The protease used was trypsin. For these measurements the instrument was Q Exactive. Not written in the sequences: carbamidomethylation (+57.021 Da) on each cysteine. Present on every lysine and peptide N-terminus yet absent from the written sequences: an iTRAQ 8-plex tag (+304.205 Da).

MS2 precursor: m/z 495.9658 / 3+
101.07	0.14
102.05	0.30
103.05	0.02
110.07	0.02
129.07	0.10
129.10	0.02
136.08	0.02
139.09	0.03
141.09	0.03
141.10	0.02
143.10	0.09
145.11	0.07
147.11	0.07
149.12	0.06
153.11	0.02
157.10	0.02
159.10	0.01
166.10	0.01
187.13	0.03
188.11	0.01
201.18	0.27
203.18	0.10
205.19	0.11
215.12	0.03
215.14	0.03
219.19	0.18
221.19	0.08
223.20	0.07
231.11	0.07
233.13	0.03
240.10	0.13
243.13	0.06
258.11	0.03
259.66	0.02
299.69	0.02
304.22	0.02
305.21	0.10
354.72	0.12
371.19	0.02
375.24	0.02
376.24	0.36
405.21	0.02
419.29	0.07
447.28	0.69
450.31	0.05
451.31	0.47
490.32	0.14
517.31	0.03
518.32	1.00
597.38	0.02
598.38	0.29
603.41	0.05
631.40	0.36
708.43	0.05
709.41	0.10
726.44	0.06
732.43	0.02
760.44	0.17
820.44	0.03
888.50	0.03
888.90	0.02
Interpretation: AAALEQFK
Estimated confidence: near certain, 99%
Modified residues: only the fixed ones
Calculated mass: 1484.8812 Da
Precursor error: -3.8 ppm
Bonds covered: 7 of 7
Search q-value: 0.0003
Observed mass: 1484.876 Da
Annotation:
451.31	y1+
598.38	y2+
299.69	y2++
726.44	y3+
376.24	b1+
447.28	b2+
518.32	b3+
631.40	b4+
760.44	b5+
888.50	b6+
708.43	y3-H2O+
709.41	y3-NH3+
419.29	a2+
490.32	a3+
603.41	a4+
215.14	internal-LE-CO
240.10	internal-EQ-H2O
243.13	internal-LE
258.11	internal-EQ
371.19	internal-LEQ
101.07	immonium Q
102.05	immonium E